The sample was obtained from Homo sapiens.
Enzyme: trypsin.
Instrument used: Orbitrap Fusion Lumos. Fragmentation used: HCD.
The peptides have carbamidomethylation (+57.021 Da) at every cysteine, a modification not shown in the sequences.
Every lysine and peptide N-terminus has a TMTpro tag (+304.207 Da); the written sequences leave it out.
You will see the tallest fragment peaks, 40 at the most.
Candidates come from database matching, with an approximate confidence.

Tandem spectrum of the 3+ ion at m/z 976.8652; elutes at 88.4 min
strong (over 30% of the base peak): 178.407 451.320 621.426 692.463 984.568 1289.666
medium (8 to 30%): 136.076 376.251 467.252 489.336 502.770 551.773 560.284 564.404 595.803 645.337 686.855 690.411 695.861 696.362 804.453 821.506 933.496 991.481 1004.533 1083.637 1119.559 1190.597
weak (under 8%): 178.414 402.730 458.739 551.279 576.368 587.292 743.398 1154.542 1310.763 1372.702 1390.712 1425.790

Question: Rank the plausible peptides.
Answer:
1. AISNNEADAVTLDGGLVYEAGLK 99%

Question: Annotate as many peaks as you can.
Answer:
451.320: y1
621.426: y3
984.568: y6
1289.666: b10
692.463: y4
489.336: b2
1190.597: b9
1119.559: b8
1083.637: y7
821.506: y5
933.496: b6
564.404: y2
1004.533: b7
690.411: b4
136.076: immonium Y
804.453: b5
376.251: b1
576.368: b3
1390.712: b11
1372.702: b11-H2O
1310.763: y10
1425.790: y11

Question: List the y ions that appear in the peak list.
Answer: y1, y2, y3, y4, y5, y6, y7, y10 and y11.

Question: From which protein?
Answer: Serotransferrin (TF, Q29443, Bos taurus), residues 69 to 91.

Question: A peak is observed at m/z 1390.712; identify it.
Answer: m/z 1390.712 = b11; the first 11 residues (AISNNEADAVT), charge 1+.

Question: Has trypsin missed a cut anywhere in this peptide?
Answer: Missed cleavages: none.